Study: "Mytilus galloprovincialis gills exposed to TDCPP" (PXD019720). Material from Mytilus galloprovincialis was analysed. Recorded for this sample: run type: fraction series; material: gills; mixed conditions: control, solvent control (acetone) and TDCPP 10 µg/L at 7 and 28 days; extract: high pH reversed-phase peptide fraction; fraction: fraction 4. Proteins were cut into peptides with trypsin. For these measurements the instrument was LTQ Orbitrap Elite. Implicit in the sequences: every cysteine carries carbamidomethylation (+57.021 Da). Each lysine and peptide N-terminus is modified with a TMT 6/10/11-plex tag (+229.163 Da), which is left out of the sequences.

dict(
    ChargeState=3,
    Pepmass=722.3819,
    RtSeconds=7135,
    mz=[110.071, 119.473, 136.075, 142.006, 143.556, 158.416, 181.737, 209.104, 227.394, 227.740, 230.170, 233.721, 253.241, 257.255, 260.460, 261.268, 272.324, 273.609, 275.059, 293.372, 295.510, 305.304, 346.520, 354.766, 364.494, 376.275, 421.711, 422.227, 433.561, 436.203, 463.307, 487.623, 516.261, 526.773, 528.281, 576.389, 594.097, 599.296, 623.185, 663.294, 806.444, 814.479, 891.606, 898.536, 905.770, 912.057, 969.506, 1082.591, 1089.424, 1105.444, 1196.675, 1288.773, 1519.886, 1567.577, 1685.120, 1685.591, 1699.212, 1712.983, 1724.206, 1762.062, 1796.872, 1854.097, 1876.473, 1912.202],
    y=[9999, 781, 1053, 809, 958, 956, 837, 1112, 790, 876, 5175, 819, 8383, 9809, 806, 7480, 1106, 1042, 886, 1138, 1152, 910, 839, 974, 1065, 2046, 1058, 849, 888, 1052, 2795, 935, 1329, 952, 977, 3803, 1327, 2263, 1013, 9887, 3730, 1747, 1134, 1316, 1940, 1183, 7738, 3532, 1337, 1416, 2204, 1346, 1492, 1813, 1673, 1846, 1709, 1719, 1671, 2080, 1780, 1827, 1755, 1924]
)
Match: DNGM[Oxidation]HAVIIYDDLSK
How sure: 99%
Alternatives: none found
Mods: oxidation on M4 | Explained intensity: 39% | Cleavages seen: 9 of 14 | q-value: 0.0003 | Protein match: ATP synthase subunit alpha (MGAL_10B056553, A0A8B6CRC1) | Protein's organism: Mytilus galloprovincialis | Observed mass: 2164.124 Da
Peak labels: Imm-H = 110.071; b4 = 663.294; y6 = 969.506; intact tag = 230.170; y3 = 576.389; y5 = 806.444; y7 = 1082.591; y2 = 463.307; b4-64 = 599.296; y1 = 376.275; b3 = 516.261; Imm-Y = 136.075; b6^2 = 436.203